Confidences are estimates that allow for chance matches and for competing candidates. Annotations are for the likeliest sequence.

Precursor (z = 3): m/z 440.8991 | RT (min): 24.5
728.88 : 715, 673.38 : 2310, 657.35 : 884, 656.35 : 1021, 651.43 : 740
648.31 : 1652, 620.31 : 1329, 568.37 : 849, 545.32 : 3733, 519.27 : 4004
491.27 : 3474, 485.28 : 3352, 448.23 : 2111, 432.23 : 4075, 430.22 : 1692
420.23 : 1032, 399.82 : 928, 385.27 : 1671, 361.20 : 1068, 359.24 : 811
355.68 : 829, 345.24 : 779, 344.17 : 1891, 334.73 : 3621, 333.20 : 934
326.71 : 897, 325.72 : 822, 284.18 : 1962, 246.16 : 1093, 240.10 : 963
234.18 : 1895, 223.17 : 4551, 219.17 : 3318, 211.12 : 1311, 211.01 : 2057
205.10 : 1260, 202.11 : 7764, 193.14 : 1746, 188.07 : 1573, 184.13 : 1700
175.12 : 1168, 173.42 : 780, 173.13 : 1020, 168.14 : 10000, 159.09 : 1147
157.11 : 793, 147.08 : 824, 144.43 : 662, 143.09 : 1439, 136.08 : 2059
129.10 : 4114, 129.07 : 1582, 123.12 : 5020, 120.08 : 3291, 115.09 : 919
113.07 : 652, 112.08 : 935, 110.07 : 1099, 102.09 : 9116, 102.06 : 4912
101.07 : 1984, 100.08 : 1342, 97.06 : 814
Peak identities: 205.10: y(1), 432.23: y(3), 545.32: y(4), 673.38: y(5), 361.20: b(3), 448.23: b(4), 519.27: b(5), 648.31: b(6), 656.35: y(5)-NH3, 344.17: b(3)-NH3, 430.22: b(4)-H2O, 333.20: a(3), 420.23: a(4), 491.27: a(5), 620.31: a(6), 101.07: imm(Q), 102.06: imm(E), 120.08: imm(F), 159.09: imm(W)
Likeliest peptide: RGFSAEQIARW
Est. probability: 0.99
PTMs: none; Elemental formula: C59H89N19O16; Theoretical neutral mass: 1319.6735 Da; Error: +1.5 ppm; Matched intensity: 32%; Backbone bonds with an ion: 7 of 10; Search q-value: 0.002; Protein: Dolichyl-diphosphooligosaccharide--protein glycosyltransferase subunit MAGT1 (MAGT1, Q9H0U3); Residues: 159-169; Taxon: Homo sapiens; Observed mass: 1319.675 Da

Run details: Sample origin: Homo sapiens. Sample details: material: kidney tumour tissue; clinical group: renal cell carcinoma; extract: HLA class I immunopeptides (W6/32 immunoprecipitation); fraction: 5. The experiment did not involve protease digestion of the sample. Spectra were acquired on Q Exactive HF.